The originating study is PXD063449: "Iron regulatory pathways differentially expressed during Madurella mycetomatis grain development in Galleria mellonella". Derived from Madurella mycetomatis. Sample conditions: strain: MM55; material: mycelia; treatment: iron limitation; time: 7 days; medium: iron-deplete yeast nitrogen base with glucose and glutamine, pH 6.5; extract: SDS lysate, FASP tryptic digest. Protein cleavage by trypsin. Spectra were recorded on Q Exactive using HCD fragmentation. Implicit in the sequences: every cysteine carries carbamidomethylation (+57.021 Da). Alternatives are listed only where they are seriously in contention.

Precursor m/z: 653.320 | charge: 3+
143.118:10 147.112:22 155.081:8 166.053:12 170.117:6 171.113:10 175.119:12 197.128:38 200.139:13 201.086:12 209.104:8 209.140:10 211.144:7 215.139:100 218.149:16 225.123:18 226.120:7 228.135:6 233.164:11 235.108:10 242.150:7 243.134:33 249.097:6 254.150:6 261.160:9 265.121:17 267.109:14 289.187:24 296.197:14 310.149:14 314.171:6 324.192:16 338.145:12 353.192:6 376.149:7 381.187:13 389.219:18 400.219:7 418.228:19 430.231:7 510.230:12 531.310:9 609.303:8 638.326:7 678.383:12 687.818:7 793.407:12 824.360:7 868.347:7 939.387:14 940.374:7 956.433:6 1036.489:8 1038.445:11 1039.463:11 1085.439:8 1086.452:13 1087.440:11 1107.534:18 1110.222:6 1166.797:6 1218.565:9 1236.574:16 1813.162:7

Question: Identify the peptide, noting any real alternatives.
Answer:
1. ELVATAHEANEDFLEAAK (99%)

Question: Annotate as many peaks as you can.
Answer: 147.11 is y1 +K | 218.15 is y2 +A | 289.19 is y3 +A | 418.23 is y4 +E | 531.31 is y5 +L | 678.38 is y6 +F | 793.41 is y7 +D | 1107.53 is y10 +ANE | 1236.57 is y11 +E | 243.13 is b2 +EL | 1036.49 is b10 | 200.14 is y2-H2O | 400.22 is y4-H2O | 510.23 is y9-NH3^2+ | 1218.57 is y11-H2O | 225.12 is b2-H2O | 324.19 is b3-H2O | 215.14 is a2 | 143.12 is internal VA-CO | 171.11 is internal VA | 201.09 is internal EA | 209.10 is internal AH | 233.16 is internal FL-CO | 249.10 is internal HE-H2O | 261.16 is internal FL | 267.11 is internal HE | 310.15 is internal TAH | 314.17 is internal LEA | 338.15 is internal AHE | 381.19 is internal ATAH

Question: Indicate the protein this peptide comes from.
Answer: COP9 signalosome complex subunit 4 (MMYC01_206297, A0A175VXP5), residues 114 to 131.

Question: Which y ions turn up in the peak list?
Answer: y1, y2, y3, y4, y5, y6, y7, y10 and y11.

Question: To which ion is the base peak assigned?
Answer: The identity of the m/z 215.139 peak is a2: the first 2 residues (EL), charge 1+, minus CO.